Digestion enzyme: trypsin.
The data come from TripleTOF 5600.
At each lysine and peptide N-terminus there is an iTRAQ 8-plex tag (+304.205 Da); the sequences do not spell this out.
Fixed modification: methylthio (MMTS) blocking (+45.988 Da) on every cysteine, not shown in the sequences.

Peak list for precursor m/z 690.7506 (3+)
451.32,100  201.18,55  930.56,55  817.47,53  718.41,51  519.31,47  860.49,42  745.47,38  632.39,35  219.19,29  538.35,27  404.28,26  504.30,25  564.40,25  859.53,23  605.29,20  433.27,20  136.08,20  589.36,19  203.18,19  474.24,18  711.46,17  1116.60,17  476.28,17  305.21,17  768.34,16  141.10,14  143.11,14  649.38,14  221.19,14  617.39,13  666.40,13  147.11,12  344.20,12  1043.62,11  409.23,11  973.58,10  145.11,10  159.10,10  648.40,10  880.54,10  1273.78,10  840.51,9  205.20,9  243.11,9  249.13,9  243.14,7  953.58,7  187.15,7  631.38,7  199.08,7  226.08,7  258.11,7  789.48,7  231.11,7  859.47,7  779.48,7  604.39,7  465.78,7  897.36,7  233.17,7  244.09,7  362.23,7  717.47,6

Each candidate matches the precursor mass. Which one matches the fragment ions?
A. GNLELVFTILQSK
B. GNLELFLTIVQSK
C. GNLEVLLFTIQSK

C, GNLEVLLFTIQSK. Counting the matched b and y ions gives 9 for A, 7 for B and 12 for C.

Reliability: firm
Identified fragments: 451.32 [y(1)] | 930.56 [b(6)] | 817.47 [b(5)] | 718.41 [b(4)] | 538.35 [y(2)] | 589.36 [b(3)] | 476.28 [b(2)] | 305.21 [whole tag] | 649.38 [y(3)-NH3] | 666.40 [y(3)] | 1043.62 [b(7)] | 648.40 [y(3)-H2O] | 880.54 [y(5)] | 789.48 [y(11)-NH3++] | 779.48 [y(4)] | 362.23 [b(1)]